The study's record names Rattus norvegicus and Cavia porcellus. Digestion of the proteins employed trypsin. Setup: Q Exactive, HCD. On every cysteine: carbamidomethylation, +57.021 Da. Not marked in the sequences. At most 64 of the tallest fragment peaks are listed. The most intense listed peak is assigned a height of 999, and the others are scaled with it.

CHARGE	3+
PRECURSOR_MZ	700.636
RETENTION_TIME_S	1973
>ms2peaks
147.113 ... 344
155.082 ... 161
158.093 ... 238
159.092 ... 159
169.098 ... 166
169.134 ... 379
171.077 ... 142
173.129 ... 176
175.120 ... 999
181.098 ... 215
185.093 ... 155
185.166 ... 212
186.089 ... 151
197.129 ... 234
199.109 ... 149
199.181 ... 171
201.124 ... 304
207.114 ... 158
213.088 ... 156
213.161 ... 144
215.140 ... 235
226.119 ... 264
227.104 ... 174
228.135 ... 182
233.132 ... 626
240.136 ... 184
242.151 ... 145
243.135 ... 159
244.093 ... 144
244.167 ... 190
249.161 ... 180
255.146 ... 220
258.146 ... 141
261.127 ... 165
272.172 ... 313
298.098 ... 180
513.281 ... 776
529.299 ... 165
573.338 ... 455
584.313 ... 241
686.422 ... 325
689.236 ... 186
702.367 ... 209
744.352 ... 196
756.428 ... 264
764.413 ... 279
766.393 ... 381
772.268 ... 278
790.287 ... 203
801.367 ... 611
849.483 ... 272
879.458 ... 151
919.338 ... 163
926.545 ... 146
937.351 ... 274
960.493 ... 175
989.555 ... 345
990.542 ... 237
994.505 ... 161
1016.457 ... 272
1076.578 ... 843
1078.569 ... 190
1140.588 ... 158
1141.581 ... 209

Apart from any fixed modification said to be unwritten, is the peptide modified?
The answer is no.

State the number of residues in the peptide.
Length: 18 residues.

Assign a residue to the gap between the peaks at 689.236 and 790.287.
Gap 101.051: threonine (T), residue mass 101.048.

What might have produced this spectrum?
HCEFDTFFSQGCAPGSPR (confident)

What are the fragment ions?
| m/z | ion |
|---|---|
| 158.093 | y1-NH3 |
| 175.120 | y1 |
| 226.119 | int APG |
| 255.146 | y2-NH3 |
| 272.172 | y2 |
| 298.098 | b2 |
| 513.281 | y5 |
| 584.313 | y6 |
| 689.236 | b5 |
| 744.352 | y7 |
| 772.268 | b6-H2O |
| 790.287 | b6 |
| 801.367 | y8 |
| 919.338 | b7-H2O |
| 937.351 | b7 |
| 1016.457 | y10 |

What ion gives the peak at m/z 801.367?
Peak m/z 801.367 -> y8: the last 8 residues (GCAPGSPR), charge 1+.

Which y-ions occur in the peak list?
y1, y2, y5, y6, y7, y8 and y10.